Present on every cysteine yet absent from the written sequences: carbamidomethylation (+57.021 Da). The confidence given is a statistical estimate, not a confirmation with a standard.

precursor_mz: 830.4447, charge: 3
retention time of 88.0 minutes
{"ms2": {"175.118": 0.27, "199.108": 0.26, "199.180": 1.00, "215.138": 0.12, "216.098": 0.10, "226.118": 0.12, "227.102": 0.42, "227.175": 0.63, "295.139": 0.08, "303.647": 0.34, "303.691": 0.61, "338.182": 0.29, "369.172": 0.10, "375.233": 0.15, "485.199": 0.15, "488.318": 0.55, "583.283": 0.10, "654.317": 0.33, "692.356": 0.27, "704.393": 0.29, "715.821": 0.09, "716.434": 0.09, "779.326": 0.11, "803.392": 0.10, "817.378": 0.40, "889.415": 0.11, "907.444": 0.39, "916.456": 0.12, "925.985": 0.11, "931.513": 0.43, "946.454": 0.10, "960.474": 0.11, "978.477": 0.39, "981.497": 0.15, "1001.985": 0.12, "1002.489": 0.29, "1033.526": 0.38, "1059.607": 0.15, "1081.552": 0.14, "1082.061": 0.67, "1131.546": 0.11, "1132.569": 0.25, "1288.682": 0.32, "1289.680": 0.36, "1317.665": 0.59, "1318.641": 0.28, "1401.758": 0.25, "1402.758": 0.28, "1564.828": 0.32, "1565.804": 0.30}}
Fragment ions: y1 (175.118), y3 (375.233), y4 (488.318), y6 (704.393), y8 (931.513), y9 (1059.607), y11 (1288.682), y12 (1401.758), y13 (1564.828), y19++ (1081.552), b2 (227.175), a2 (199.180), PSQGD internal (485.199), y11 13C (1289.680), y12 13C (1402.758)
Sequences that fit:
1. LITPSQGDIYLNDKNITDISLR (prob. 99%)
PTMs: none | Molecular formula: C109H181N29O37 | Mass error: -2.0 ppm | Matched intensity: 39% | Cleavages seen: 11 of 21 | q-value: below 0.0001 | Organism: Streptococcus mutans | Precursor neutral mass: 2488.312 Da

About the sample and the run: The sample was prepared from Streptococcus mutans serotype C. Proteolytic enzyme: trypsin. The measurements were made on Q Exactive HF.